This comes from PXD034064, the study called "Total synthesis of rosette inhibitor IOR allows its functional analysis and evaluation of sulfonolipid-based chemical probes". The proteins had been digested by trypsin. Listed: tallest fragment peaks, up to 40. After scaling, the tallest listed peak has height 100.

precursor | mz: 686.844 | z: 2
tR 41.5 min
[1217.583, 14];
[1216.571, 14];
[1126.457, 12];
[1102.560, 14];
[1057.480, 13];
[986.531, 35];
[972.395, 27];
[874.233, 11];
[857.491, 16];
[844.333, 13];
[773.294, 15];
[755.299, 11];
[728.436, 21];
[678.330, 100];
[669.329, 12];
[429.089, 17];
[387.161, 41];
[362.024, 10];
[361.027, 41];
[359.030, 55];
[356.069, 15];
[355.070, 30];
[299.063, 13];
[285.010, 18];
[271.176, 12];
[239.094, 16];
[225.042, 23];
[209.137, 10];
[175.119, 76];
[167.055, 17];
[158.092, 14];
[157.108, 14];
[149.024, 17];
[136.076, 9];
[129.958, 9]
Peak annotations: 175.12 = y(1) +R, 728.44 = y(7), 857.49 = y(8) +E, 986.53 = y(9) +E, 1216.57 = y(11) +DD, 387.16 = b(3) +RDD, 773.29 = b(7), 844.33 = b(8) +A, 972.40 = b(9) +Q, 157.11 = y(1)-H2O, 158.09 = y(1)-NH3, 271.18 = y(2)-NH3, 755.30 = b(7)-H2O, 678.33 = precursor-NH3^2, 1217.58 = y(11) M+1
Candidate: RDDEEGAAQLLR
ID confidence: near certain
Modified residues: none | Molecular formula: C55H93N19O22 | Share of listed intensity explained: 54% | Backbone bonds with an ion: 8 of 11 | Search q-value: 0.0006 | Protein: Inositol 1,4,5-trisphosphate receptor type 3 (PTSG_06996, F2UDQ9) | Measured neutral mass: 1371.673 Da | Order not fixed by the main ion series: G6-A7